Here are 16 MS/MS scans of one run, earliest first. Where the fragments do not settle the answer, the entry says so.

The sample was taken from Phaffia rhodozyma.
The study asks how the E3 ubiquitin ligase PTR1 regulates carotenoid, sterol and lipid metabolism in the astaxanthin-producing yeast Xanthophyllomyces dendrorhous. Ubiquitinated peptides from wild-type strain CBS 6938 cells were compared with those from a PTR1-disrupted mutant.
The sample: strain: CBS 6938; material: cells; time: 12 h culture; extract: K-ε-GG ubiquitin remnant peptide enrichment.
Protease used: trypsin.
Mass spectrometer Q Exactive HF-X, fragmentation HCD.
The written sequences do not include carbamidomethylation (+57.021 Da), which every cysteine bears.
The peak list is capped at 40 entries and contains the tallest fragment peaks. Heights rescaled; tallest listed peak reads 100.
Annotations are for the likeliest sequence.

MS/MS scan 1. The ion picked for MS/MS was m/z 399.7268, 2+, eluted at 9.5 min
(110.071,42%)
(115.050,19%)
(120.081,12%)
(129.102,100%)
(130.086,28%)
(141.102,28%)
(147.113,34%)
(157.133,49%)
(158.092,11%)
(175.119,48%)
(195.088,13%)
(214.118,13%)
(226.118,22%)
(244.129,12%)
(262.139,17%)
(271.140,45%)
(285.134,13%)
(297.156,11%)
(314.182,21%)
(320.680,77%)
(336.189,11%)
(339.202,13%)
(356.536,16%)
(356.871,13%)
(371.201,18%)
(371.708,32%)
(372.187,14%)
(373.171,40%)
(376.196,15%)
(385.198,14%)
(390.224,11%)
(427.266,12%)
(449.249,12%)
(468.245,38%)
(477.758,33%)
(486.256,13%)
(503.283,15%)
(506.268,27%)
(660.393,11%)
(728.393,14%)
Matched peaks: none
Best hit: not identified

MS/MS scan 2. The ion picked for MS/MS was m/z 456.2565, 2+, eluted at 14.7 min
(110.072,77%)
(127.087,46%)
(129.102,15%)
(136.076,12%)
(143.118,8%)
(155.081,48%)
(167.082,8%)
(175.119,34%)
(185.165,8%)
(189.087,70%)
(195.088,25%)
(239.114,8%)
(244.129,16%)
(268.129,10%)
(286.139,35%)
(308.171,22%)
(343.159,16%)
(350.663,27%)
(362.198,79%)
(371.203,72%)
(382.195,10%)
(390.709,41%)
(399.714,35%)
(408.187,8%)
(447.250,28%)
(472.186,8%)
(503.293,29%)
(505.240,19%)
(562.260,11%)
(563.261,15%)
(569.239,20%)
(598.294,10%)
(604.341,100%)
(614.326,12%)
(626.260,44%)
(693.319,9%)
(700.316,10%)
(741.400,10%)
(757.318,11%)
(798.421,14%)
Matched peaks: none
Best hit: none found

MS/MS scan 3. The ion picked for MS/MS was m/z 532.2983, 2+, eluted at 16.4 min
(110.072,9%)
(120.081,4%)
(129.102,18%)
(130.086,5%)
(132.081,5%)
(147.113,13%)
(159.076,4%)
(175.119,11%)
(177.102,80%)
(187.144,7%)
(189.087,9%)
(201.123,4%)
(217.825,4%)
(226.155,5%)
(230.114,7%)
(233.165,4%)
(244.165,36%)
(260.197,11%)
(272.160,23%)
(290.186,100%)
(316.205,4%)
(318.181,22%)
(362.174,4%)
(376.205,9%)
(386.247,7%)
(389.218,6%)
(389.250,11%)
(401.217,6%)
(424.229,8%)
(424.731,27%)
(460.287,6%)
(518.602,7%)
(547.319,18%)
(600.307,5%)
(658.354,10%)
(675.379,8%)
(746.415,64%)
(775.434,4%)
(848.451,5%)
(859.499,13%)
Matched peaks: none
Best hit: none found

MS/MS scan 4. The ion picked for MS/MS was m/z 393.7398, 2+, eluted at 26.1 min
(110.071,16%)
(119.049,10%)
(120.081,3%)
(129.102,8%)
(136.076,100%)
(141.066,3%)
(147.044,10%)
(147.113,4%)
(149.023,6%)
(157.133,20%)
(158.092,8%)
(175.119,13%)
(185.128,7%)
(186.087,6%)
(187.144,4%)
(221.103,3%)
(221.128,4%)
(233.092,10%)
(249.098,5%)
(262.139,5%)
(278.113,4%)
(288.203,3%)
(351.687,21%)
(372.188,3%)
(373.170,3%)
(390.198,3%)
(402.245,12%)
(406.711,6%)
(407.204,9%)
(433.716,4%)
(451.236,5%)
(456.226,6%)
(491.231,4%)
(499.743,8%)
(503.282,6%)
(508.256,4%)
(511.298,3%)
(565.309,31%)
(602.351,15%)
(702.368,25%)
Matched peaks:
ion	m/z
y1-18	129.102
y1	147.113
a2	157.133
b2	185.128
y2	262.139
y3-18	372.188
y3-17	373.170
y3	390.198
y4	503.282
y5	602.351
Best hit: AIVLQDK - 90%
Formula: C35H63N9O11; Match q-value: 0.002; Protein's organism: Phaffia rhodozyma

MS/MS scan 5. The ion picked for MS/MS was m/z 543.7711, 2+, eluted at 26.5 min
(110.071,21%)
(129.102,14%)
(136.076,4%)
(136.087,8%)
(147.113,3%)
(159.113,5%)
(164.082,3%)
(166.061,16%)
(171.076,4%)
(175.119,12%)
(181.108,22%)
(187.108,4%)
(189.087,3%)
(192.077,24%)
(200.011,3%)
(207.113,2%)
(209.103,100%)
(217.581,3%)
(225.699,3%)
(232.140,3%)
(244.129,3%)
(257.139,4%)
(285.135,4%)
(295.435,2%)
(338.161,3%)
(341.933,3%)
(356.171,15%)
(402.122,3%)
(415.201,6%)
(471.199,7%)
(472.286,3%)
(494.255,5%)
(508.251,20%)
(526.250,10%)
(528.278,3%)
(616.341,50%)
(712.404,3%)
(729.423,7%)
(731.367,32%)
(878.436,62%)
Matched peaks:
ion	m/z
Imm-H	110.071
internal-SV-28	159.113
y1	175.119
a2	181.108
internal-SV	187.108
b2	209.103
internal-HF-28	257.139
internal-HF	285.135
b3-18	338.161
b3	356.171
b4	471.199
y9^2	508.251
y5-17	528.278
y6	616.341
y7	731.367
y8	878.436
Best hit: AHFDAPSSVR - 90%
Formula: C47H71N15O15; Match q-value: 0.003; Protein's organism: Phaffia rhodozyma

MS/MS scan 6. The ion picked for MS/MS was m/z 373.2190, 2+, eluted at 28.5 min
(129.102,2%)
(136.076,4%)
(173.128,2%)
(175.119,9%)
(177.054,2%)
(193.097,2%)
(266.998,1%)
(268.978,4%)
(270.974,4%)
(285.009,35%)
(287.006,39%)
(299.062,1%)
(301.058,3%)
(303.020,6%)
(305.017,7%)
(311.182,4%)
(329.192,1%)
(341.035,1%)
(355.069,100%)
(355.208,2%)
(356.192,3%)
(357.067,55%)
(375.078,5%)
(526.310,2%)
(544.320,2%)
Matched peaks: none
Best hit: none found

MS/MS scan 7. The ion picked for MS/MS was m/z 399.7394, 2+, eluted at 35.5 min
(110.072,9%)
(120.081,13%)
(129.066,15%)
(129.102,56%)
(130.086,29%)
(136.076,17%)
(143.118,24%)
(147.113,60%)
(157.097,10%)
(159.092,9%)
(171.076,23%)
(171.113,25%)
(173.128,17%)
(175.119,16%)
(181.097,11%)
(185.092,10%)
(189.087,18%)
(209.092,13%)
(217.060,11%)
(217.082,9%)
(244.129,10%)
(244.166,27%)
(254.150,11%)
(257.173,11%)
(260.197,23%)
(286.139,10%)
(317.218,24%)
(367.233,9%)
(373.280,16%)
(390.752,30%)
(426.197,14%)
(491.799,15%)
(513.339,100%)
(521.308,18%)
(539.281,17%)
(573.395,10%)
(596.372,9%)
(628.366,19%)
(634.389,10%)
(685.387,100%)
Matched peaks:
ion	m/z
y1-18	129.102
y1-17	130.086
a2	143.118
y1	147.113
internal-VG	157.097
b2	171.113
internal-PVG	254.150
y5^2	257.173
y2	260.197
b3	286.139
y3	317.218
internal-PVGI	367.233
y5	513.339
b6	539.281
y6	628.366
y7	685.387
Best hit: IGDPVGIK - 85% / something else - 15%
Formula: C36H63N9O11; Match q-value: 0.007

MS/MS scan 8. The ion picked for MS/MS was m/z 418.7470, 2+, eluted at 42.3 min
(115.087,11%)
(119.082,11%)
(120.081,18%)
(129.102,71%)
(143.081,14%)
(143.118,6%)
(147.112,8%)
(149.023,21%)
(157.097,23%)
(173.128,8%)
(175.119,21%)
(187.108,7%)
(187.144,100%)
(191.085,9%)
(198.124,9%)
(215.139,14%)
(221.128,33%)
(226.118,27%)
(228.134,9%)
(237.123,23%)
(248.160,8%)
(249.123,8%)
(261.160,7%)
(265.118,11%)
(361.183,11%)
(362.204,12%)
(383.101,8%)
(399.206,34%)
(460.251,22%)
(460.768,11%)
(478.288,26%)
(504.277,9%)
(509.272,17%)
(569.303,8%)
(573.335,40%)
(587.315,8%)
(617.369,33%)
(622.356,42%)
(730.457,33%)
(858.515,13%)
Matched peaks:
ion	m/z
Imm-F	120.081
y1-18	129.102
y1	147.112
a2	187.144
b2	215.139
y2	248.160
y3	362.204
y4	509.272
y5	622.356
Best hit: TIIFNTK - 95%
Formula: C39H65N9O11; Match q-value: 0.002; Protein's organism: Phaffia rhodozyma

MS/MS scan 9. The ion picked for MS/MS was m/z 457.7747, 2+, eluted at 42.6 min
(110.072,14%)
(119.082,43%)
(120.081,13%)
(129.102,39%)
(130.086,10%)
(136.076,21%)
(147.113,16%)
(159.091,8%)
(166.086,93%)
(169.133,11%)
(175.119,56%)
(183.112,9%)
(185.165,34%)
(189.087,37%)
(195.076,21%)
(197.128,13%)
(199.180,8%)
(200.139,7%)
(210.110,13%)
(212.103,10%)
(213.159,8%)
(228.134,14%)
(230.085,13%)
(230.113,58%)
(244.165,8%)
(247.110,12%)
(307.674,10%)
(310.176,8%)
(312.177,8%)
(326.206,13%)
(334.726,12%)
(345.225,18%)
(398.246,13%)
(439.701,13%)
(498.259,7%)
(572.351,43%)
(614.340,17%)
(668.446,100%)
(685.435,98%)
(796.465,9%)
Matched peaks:
ion	m/z
y1	175.119
b2-18	212.103
b2	230.113
y3	345.225
y5	572.351
y6	685.435
y7-17	796.465
Best hit: TQLNIAVR - 65% / something else - 35%

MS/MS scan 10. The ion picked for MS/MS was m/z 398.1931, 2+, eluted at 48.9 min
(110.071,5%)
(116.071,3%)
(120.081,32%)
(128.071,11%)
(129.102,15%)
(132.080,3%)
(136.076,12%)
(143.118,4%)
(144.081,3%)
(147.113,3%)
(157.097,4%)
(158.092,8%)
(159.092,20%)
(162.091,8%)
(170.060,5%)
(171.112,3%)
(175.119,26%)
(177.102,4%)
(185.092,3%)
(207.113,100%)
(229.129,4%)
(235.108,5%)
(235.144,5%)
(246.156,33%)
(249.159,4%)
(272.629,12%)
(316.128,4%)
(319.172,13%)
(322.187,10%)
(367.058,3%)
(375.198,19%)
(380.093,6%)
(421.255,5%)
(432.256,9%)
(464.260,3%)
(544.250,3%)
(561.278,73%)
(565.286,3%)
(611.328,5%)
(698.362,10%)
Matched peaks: none
Best hit: no confident match

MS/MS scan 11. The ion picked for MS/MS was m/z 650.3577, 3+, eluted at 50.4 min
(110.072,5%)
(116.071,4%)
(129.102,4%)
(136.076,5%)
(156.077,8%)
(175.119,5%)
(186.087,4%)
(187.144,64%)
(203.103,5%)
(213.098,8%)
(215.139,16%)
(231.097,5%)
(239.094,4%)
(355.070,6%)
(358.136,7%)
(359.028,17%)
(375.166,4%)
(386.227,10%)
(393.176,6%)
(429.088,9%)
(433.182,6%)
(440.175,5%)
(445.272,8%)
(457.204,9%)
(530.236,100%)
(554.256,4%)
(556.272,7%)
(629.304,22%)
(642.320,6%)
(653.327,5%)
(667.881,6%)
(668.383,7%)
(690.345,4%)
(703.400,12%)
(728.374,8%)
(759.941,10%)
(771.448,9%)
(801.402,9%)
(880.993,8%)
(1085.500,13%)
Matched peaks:
ion	m/z
y1	175.119
y8^2	445.272
y13^2	667.881
y13^2 iso1	668.383
y14^2	703.400
y15^2	759.941
y18^2	880.993
Best hit: STGGQLASSSALPPPAVRPR - 90%
Formula: C83H141N27O27; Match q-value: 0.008; Protein's organism: Phaffia rhodozyma

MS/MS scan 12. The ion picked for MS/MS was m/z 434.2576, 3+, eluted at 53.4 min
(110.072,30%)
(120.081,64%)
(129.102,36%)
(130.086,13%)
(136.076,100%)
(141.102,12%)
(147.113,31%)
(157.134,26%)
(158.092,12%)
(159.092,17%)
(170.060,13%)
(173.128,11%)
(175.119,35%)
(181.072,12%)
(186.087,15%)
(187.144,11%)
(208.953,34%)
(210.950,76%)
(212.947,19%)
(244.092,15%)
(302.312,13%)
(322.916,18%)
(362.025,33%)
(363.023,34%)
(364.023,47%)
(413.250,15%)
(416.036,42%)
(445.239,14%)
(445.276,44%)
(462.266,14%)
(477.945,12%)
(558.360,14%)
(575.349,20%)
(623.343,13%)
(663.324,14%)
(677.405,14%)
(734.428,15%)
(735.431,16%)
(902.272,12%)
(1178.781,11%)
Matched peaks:
ion	m/z
y1-18	129.102
y1-17	130.086
y1	147.113
b5	445.239
y4	445.276
y5	558.360
Best hit: KTASGLNALANIK - 90%
Formula: C56H101N17O18; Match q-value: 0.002; Protein's organism: Phaffia rhodozyma

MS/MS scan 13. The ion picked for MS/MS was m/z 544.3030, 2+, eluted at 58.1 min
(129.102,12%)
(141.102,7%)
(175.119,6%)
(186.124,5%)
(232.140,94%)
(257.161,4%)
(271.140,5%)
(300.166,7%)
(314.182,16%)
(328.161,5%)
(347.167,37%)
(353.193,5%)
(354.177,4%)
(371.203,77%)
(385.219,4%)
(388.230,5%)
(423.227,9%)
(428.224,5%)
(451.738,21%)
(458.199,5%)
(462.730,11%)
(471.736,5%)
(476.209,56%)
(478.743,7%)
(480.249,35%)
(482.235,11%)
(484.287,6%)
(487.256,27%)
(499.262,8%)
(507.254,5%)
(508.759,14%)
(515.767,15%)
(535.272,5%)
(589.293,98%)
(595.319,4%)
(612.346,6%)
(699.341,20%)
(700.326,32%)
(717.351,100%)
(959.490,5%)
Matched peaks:
ion	m/z
y1	175.119
y2	232.140
b3	314.182
b4-18	353.193
b4-17	354.177
b4	371.203
Best hit: QGKGDGKGKGR - 40% / something else - 60%

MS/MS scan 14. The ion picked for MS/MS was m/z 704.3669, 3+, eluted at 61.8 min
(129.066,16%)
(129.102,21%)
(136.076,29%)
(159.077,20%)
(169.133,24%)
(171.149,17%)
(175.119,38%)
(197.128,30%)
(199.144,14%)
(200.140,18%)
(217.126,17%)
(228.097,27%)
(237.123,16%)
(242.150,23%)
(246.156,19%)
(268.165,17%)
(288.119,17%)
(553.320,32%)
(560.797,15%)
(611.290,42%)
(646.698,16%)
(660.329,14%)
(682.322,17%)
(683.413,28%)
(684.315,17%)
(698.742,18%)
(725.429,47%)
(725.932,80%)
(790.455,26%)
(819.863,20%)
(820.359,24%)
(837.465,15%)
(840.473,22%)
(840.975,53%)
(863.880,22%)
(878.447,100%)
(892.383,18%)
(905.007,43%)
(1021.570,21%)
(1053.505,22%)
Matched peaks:
ion	m/z
Imm-Y	136.076
b2	159.077
y1	175.119
b3-18	228.097
internal-PVA	268.165
y9^2	560.797
y5	611.290
y6	682.322
y8	878.447
Best hit: ASSIEYLNIK(+114.04)PVAPSHDR - 90%
Formula: C92H147N27O30; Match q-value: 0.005; Protein's organism: Phaffia rhodozyma

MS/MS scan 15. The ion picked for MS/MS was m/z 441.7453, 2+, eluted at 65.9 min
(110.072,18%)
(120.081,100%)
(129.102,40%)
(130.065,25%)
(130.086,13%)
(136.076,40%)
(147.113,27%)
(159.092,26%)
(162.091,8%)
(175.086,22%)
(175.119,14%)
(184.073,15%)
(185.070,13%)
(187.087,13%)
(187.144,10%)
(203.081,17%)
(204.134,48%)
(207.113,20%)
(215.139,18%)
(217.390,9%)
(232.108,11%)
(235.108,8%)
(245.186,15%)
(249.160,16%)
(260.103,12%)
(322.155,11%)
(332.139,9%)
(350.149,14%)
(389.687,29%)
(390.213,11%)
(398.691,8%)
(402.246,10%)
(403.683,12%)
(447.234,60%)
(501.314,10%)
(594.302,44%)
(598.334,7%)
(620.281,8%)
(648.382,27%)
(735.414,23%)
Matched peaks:
ion	m/z
Imm-F	120.081
y1	175.119
a2	207.113
b2	235.108
y3	402.246
y4	501.314
y5	648.382
y6	735.414
Best hit: FSFVQVR - 85% / something else - 15%
Formula: C42H63N11O10; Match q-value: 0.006; Protein's organism: Phaffia rhodozyma

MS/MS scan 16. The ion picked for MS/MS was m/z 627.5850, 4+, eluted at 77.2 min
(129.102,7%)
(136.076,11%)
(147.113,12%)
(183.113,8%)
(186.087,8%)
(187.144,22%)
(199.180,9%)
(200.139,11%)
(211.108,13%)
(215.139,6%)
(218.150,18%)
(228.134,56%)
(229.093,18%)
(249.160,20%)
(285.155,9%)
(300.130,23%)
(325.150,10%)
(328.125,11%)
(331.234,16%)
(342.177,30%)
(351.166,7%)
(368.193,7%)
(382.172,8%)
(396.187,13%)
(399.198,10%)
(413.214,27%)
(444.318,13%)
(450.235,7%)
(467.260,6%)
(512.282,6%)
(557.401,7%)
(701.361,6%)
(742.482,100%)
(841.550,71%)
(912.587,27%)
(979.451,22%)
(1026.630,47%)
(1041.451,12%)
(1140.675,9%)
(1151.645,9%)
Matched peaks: none
Best hit: unassigned
Seems to contain ions of: INNAVGQILLAK [z=2] - y1 147.113, y2 218.150, b2 228.134, y3 331.234, b3 342.177, b4 413.214, y4 444.318, b5 512.282, y5 557.401, y7 742.482, y8 841.550, y9 912.587, y10 1026.630, y11 1140.675